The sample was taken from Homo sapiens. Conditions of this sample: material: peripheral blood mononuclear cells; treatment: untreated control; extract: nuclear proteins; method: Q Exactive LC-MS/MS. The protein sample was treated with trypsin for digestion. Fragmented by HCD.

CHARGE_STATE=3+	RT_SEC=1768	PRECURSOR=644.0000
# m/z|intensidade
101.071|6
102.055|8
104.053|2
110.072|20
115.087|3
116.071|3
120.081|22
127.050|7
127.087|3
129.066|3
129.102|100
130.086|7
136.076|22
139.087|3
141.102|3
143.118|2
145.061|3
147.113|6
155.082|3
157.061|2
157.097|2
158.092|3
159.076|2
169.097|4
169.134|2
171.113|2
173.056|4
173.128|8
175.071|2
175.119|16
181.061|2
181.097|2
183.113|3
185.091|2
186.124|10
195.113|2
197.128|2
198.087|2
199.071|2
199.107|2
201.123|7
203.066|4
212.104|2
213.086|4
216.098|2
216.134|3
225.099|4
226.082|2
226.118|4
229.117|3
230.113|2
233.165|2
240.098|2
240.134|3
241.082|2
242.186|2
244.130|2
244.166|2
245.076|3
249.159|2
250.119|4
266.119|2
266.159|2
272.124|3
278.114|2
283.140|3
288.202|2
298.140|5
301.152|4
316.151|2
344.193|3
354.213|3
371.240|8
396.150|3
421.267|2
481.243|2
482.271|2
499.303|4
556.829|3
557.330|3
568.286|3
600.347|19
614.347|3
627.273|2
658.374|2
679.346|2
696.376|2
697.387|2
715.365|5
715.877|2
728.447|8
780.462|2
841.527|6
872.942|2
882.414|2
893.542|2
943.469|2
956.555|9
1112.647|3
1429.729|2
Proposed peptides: {"GKDSLSDDGVDLKTQPVR": "almost certain, 99%"}
Modified residues: none; Molecular formula: C80H136N24O31; Precursor error: -1.1 ppm; Intensity explained: 28%; Bond coverage: 12 of 17; Protein match: Tyrosine-protein kinase Lyn (LYN, P07948); Precursor neutral mass: 1928.978 Da
Ions assigned: 101.071 is immonium Q | 158.092 is y1-NH3 | 169.097 is b2-NH3 | 175.119 is y1 | 186.124 is b2 | 272.124 is int DGV | 283.140 is b3-H2O | 298.140 is int DSL-H2O | 301.152 is b3 | 316.151 is int DSL | 354.213 is y3-NH3 | 371.240 is y3 | 421.267 is y7^2+ | 482.271 is y4-NH3 | 499.303 is y4 | 556.829 is y10^2+ | 557.330 is y10^2+ isotope | 600.347 is y5 | 614.347 is y11^2+ | 715.365 is y13^2+ | 728.447 is y6 | 841.527 is y7 | 872.942 is y16^2+ | 956.555 is y8 | 1112.647 is y10 | 1429.729 is y13